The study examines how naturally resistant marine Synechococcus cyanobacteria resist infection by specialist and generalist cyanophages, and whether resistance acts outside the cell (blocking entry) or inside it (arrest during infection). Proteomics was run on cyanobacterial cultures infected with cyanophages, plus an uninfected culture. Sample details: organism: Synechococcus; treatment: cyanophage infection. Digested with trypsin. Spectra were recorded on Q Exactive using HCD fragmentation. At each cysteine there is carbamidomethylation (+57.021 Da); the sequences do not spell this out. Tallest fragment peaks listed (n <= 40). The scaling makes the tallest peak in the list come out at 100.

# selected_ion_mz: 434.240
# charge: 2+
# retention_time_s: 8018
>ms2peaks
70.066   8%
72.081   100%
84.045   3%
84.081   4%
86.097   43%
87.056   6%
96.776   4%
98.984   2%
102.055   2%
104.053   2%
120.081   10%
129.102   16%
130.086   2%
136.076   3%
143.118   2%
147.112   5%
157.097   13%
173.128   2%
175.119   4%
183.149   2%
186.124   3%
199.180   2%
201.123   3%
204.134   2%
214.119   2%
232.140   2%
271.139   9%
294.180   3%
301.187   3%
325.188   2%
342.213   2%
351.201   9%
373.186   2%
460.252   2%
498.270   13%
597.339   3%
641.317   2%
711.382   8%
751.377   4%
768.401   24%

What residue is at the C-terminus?
It is lysine (K).

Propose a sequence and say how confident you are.
- VGNVFGFK (confidence 99%)

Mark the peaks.
72.081  Imm-V
84.081  Imm-K-NH3
87.056  Imm-N
120.081  Imm-F
129.102  a2
130.086  y1-NH3
147.112  y1
157.097  b2
186.124  int NV-CO
214.119  int NV
271.139  b3
294.180  y2
351.201  y3
498.270  y4
597.339  y5
711.382  y6
751.377  y7-NH3
768.401  y7

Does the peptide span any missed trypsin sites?
No.

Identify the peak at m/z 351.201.
m/z 351.201 is due to y3, that is, the last 3 residues (GFK), charge 1+.

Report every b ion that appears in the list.
b2 and b3.